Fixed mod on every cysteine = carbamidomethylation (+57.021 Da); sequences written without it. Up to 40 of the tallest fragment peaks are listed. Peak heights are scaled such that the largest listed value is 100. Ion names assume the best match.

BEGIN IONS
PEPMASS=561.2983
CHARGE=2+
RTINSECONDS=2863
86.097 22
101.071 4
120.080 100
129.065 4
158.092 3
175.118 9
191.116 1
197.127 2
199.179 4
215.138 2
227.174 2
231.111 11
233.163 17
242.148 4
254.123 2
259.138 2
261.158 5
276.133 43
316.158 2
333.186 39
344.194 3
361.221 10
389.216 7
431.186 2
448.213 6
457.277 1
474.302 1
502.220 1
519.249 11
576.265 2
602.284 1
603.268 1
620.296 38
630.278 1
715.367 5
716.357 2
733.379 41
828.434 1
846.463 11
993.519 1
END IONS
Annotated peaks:
y1	175.118
y3	333.186
y4	448.213
y5	519.249
y6	620.296
y7	733.379
y8	846.463
b2	129.065
b3	276.133
b4	389.216
y1-NH3	158.092
y2-NH3	259.138
y3-NH3	316.158
y4-NH3	431.186
y5-NH3	502.220
y6-H2O	602.284
y6-NH3	603.268
y7-H2O	715.367
y7-NH3	716.357
a2	101.071
a4	361.221
int. LT-H2O	197.127
int. IL-CO	199.179
int. LT	215.138
int. IL	227.174
int. FI-CO	233.163
int. FI	261.158
imm L/I	86.097
imm F	120.080
Sequence: GAFILTADGTR (secure)
Modified residues: none; Precursor mass error: -5.0 ppm; Cleavages seen: 8 of 10; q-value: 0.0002; Neutral mass: 1120.582 Da

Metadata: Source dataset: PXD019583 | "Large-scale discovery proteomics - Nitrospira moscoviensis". The sample analysed here came from Nitrospira moscoviensis. enzyme=trypsin. Acquisition was done on Q Exactive.